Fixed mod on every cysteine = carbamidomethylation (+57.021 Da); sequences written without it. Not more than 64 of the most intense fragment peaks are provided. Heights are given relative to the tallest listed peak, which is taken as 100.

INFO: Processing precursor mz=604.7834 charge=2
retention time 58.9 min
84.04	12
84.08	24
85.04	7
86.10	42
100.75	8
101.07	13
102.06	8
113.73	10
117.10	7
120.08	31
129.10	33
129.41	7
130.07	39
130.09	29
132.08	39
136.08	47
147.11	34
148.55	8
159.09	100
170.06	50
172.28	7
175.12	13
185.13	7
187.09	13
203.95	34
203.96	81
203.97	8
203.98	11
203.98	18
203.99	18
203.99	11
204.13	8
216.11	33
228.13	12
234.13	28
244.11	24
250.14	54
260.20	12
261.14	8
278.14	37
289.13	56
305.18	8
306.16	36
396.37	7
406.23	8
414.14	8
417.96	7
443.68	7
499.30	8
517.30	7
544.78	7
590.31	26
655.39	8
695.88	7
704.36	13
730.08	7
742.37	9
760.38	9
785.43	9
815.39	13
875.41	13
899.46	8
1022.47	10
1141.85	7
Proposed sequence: WFDENGAEIK (confidence 99%)
Chemical formula: C55H77N13O18 | Calculated monoisotopic mass: 1207.5510 Da | Precursor error: +1.1 ppm | Intensity explained: 36% | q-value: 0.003 | Precursor neutral mass: 1207.552 Da
Peak assignments: 147.11 = y1 | 260.20 = y2 | 517.30 = y5 | 760.38 = y7 | 875.41 = y8 | 1022.47 = y9 | 129.10 = y1-H2O | 130.09 = y1-NH3 | 250.14 = y5-H2O 2+ | 742.37 = y7-H2O | 306.16 = a2 | 84.04 = imm(E-H2O) | 84.08 = imm(K-NH3) | 86.10 = imm(L/I) | 102.06 = imm(E) | 120.08 = imm(F) | 159.09 = imm(W)

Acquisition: For digestion, trypsin was used. For these measurements the instrument was Q Exactive.